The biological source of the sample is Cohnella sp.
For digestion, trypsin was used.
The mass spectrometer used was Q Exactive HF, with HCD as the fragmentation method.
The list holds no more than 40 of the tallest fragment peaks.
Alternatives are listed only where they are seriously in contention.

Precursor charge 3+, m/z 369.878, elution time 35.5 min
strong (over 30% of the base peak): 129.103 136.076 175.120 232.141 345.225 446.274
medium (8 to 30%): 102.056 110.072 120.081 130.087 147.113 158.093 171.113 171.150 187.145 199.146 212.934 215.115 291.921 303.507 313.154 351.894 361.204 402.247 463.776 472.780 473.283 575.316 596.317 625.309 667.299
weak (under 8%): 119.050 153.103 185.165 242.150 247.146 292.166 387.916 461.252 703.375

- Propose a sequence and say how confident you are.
  YKLQETLGR
Match probability: 99%

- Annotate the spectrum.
  136.076 -> Y immonium, 232.141 -> y2, 345.225 -> y3, 175.120 -> y1, 446.274 -> y4, 171.113 -> internal-LG, 102.056 -> E immonium, 473.283 -> y8^2 13C, 472.780 -> y8^2, 575.316 -> y5, 463.776 -> y8-18^2, 215.115 -> y2-17, 158.093 -> y1-17, 292.166 -> b2, 703.375 -> y6, 242.150 -> internal-LQ

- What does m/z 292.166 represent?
  mz=292.166; ion=b2; description=the first 2 residues (YK), charge 1+

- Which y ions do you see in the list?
  y1, y2, y3, y4, y5, y6 and y8.

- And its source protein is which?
  Stage IV sporulation protein A (DFP98_13319, A0A3D9IA66, Cohnella phaseoli), residues 470 to 478 (other genes whose proteins hold it: 1).